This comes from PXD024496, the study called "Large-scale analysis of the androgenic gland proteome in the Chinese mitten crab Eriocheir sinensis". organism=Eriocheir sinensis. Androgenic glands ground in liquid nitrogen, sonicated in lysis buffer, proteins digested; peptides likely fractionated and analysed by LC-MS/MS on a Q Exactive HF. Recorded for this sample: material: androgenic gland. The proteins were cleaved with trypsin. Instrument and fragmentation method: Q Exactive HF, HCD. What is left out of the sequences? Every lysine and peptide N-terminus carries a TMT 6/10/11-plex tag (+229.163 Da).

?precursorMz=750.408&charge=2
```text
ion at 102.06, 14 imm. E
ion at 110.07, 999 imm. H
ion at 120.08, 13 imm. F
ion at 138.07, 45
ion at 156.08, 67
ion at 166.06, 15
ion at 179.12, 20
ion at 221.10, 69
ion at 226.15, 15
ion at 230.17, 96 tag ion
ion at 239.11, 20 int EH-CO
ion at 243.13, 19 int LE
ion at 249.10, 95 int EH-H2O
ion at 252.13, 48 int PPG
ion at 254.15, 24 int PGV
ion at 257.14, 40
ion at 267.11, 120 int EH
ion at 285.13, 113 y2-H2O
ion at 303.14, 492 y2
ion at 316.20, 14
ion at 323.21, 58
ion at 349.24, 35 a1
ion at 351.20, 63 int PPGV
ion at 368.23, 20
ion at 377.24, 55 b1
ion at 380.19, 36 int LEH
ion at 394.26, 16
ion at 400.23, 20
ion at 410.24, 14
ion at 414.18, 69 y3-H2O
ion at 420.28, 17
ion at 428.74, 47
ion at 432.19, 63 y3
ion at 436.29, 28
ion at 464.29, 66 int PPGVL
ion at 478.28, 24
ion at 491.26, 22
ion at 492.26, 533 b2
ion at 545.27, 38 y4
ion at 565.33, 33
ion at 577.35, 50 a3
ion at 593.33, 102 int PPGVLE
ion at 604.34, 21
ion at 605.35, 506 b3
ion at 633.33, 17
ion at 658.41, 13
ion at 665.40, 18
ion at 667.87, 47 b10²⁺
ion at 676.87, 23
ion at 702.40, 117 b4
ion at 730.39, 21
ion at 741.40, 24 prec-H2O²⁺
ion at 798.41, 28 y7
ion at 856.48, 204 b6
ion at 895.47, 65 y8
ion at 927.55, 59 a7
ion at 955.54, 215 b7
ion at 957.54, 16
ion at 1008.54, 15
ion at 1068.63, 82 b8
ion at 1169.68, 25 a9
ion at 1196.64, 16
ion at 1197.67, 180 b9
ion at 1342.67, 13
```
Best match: FDLPPGVLEHF
How sure: confident
Elemental formula: C70[13C]4H107N14[15N]O18 | Share of listed intensity explained: 86% | Cleavages seen: 9 of 10 | Neutral mass: 1498.801 Da | Cleavage: one end was not made by the enzyme